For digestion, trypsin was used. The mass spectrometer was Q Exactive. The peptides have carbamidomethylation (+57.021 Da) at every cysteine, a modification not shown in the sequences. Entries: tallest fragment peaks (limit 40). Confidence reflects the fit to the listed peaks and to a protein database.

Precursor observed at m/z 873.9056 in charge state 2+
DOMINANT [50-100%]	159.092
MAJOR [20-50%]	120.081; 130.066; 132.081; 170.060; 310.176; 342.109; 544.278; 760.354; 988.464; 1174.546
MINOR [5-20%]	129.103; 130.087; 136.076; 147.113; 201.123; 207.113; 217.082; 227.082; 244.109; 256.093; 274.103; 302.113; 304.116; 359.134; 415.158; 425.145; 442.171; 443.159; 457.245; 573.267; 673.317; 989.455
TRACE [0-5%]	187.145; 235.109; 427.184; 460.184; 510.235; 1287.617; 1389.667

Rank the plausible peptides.
WGDTLWDLSESFYK [0.99]

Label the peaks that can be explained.
159.092	immonium W
1174.546	y9
544.278	y4
310.176	y2
760.354	y6
120.081	immonium F
988.464	y8
136.076	immonium Y
129.103	y1-H2O
359.134	b3
457.245	y3
217.082	int DT
274.103	int GDT
147.113	y1
130.087	y1-NH3
442.171	b4-H2O
244.109	b2
673.317	y5
573.267	b5
207.113	int SF-CO
304.116	int SES
201.123	int LS
302.113	int WD
256.093	int GDT-H2O
1287.617	y10
460.184	b4
235.109	int SF

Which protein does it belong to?
LysM domain-containing protein (TPE_2221, S5ZWD8, Treponema pedis), residues 336 to 349.

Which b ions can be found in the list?
b2, b3, b4 and b5.